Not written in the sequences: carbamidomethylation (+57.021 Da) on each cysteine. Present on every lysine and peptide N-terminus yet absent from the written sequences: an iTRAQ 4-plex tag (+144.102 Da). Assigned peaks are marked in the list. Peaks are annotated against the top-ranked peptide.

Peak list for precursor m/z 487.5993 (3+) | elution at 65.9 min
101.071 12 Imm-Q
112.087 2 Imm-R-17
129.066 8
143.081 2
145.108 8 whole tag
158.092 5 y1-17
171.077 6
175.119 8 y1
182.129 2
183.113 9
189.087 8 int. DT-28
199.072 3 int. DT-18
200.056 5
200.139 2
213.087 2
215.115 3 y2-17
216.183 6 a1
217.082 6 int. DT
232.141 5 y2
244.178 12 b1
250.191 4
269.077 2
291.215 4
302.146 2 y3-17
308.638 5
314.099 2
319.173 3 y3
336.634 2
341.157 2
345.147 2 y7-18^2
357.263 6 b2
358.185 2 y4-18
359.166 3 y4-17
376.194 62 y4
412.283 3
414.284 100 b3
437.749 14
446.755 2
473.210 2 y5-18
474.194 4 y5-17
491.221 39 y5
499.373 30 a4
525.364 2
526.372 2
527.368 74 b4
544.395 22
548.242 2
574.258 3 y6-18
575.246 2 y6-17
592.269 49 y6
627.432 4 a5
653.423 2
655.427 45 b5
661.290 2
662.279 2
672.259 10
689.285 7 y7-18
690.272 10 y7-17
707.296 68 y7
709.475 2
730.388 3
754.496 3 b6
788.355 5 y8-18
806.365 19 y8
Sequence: VLGIQVDTDGSGR
Conf.: secure, 99%
Modified residues: only the fixed ones
Chemical formula: C58[13C]3H105N18[15N]O22
Calculated mass: 1459.7753 Da
Matched intensity: 83%
Cleavages seen: 12 of 12
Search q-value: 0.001
Protein: DNA replication licensing factor MCM5 (MCM5, P33992)
Taxon: Homo sapiens
Precursor neutral mass: 1459.776 Da

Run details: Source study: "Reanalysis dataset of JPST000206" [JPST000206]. Derived from Homo sapiens. Recorded for this sample: strain: HCT116; material: cells; extract: IMAC phosphopeptide enrichment; itraq mix: metastatic clone (116, 117) and non-metastatic parent clone (114, 115). Proteins were digested with trypsin. The spectra were recorded on LTQ Orbitrap Velos.